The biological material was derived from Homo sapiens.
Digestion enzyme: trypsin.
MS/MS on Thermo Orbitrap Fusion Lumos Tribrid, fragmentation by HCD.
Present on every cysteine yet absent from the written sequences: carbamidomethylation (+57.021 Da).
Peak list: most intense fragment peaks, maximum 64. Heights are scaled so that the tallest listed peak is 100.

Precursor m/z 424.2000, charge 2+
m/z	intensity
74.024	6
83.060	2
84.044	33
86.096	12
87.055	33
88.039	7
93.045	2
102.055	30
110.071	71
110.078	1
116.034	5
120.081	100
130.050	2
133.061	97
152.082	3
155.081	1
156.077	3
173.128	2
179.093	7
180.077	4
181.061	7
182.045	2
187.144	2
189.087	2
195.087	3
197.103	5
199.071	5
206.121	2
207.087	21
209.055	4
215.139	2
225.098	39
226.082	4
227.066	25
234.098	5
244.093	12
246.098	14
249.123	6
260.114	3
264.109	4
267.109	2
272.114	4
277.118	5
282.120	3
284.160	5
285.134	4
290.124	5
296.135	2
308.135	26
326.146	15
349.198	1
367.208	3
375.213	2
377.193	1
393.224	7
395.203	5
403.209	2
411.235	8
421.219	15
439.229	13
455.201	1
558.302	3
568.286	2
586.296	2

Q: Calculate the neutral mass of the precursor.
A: By the relation M = (m/z − 1.00728) × 2, M is 846.385 Da.

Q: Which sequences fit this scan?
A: HSTIFEN
Reliability: fairly confident

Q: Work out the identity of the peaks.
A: 133.061 y1, 225.098 b2, 326.146 b3, 439.229 b4, 586.296 b5, 116.034 y1-NH3, 244.093 y2-H2O, 207.087 b2-H2O, 308.135 b3-H2O, 421.219 b4-H2O, 568.286 b5-H2O, 197.103 a2, 411.235 a4, 558.302 a5, 187.144 int TI-CO, 189.087 int ST, 215.139 int TI, 249.123 int FE-CO, 277.118 int FE, 84.044 immonium E-H2O, 86.096 immonium L/I, 87.055 immonium N, 102.055 immonium E, 110.071 immonium H, 120.081 immonium F

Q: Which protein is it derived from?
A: Serotransferrin (TF, P02787), residues 226 to 232.

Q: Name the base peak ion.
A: What appears at m/z 120.081 is immonium F, namely the immonium ion of phenylalanine.